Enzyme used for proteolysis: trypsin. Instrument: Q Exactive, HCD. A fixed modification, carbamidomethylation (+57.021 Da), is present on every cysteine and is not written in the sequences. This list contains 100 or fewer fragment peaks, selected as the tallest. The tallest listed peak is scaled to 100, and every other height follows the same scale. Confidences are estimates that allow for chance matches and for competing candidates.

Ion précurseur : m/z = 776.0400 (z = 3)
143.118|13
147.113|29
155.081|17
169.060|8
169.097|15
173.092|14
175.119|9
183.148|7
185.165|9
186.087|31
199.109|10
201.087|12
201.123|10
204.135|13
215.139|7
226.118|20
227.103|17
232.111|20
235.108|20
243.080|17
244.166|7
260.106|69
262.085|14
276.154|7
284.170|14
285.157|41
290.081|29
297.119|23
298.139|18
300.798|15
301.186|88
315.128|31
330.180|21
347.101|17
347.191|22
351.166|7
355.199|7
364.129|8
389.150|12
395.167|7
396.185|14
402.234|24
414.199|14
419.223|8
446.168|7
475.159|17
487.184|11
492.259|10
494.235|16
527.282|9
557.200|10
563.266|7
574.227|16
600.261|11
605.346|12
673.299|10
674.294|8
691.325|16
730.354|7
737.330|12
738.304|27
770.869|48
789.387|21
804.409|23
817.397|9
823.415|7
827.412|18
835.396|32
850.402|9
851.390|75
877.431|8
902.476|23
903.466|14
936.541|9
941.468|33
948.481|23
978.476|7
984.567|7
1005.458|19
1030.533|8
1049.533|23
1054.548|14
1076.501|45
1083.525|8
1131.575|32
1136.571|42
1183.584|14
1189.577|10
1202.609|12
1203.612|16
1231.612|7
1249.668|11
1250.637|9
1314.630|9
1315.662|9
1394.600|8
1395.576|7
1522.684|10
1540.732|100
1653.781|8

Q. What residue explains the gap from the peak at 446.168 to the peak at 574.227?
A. Observed difference: 128.059. Matching residue: glutamine (Q). Residue mass: 128.059.

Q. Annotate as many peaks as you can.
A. 147.113 [y1 +K]; 276.154 [y2 +E]; 347.191 [y3 +A]; 563.266 [y5 +TD]; 691.325 [y6 +Q]; 804.409 [y7 +L]; 941.468 [y8 +H]; 1054.548 [y9 +I]; 1183.584 [y10 +E]; 1314.630 [y11 +M]; 1540.732 [y13 +PE]; 770.869 [y13^2]; 827.412 [y14^2 +L]; 260.106 [b2 +VC]; 389.150 [b3 +E]; 446.168 [b4 +G]; 574.227 [b5 +Q]; 673.299 [b6 +V]; 1522.684 [b13]; 674.294 [y6-NH3]; 557.200 [b5-NH3]; 232.111 [a2]; 285.157 [internal GQV]; 297.119 [internal EGQ-H2O]; 315.128 [internal EGQ]; 347.101 [internal CEG]; 414.199 [internal EGQV]; 475.159 [internal CEGQ]; 487.184 [internal PEME]; 737.330 [internal PEMEIH]

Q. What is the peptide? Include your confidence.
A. VCEGQVLPEMEIHLQTDAEK
Estimated confidence: almost certain
Probable co-eluting peptide: FSIATQICNITPGK [z=2] - 204.135 [y2]; 235.108 [b2]; 301.186 [y3]; 402.234 [y4]; 789.387 [y7]; 902.476 [y8]; 1030.533 [y9]; 1131.575 [y10]; 1202.609 [y11]